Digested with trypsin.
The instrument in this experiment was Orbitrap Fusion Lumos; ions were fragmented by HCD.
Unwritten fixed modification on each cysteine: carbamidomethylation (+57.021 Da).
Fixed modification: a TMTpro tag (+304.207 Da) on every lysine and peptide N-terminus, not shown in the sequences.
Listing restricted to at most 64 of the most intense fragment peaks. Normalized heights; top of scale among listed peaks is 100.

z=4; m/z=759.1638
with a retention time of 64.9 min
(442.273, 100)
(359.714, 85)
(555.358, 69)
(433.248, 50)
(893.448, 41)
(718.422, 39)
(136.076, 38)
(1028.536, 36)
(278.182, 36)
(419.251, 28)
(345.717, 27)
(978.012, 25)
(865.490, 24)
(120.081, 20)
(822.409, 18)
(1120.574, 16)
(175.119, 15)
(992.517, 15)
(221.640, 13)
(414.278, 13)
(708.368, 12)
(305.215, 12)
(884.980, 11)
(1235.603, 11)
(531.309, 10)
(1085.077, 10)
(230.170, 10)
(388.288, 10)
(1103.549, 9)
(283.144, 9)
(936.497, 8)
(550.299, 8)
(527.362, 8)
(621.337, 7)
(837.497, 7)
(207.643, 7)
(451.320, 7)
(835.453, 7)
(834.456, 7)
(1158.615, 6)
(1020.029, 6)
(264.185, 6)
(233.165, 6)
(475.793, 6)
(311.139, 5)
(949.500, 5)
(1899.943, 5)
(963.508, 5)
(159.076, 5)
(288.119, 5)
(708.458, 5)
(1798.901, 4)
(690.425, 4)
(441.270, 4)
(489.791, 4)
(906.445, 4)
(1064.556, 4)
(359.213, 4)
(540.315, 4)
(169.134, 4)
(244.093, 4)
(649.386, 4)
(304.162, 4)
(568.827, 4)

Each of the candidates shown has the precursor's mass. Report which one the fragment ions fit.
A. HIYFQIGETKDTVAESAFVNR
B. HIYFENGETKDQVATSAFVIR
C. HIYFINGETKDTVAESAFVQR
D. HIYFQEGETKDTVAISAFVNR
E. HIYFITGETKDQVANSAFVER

E

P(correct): 99%
Peak identities:
Imm-F 120.081
Imm-Y 136.076
int(TG) 159.076
y1 175.119
b1^2+ 221.640
int(DQ) 244.093
b2^2+ 278.182
int(YF-28) 283.144
int(TGE) 288.119
y2 304.162
whole tag 305.215
int(YF) 311.139
b3^2+ 359.714
a1 414.278
b4^2+ 433.248
b1 442.273
b5^2+ 489.791
a2 527.362
b6-18^2+ 531.309
b6^2+ 540.315
y4 550.299
b2 555.358
b7^2+ 568.827
y5 621.337
int(TKD) 649.386
a3 690.425
y6 708.368
b3 718.422
y7 822.409
y12^2+ 834.456
a4 837.497
b4 865.490
y13^2+ 884.980
y8 893.448
y14^2+ 949.500
y15^2+ 978.012
y9 992.517
y16-17^2+ 1020.029
y16^2+ 1028.536
y17^2+ 1085.077
y10-17 1103.549
y10 1120.574
y18^2+ 1158.615
y11 1235.603